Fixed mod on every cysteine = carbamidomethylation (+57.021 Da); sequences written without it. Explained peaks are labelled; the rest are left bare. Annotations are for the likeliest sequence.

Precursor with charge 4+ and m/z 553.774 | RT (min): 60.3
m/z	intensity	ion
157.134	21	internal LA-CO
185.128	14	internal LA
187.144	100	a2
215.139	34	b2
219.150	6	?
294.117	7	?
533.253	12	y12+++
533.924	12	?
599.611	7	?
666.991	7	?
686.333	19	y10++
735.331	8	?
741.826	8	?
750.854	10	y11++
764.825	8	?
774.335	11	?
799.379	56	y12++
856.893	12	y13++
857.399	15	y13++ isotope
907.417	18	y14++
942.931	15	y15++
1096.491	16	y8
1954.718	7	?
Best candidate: TLLATDPEFKDEYEEQRK (very likely)
PTMs: none | Elemental formula: C97H150N24O35 | Backbone bonds with an ion: 8 of 17 | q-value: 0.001 | Organism: Ramazzottius varieornatus | Observed mass: 2211.067 Da | Residues whose order the peaks leave open: T1-L2, F9-K10, D11-K18

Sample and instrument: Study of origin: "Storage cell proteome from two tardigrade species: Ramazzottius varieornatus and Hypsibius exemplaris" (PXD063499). Organisms in this study: Ramazzottius varieornatus and Hypsibius exemplaris. Proteolytic enzyme: trypsin. The mass spectrometer used was Orbitrap Exploris 480, with HCD as the fragmentation method.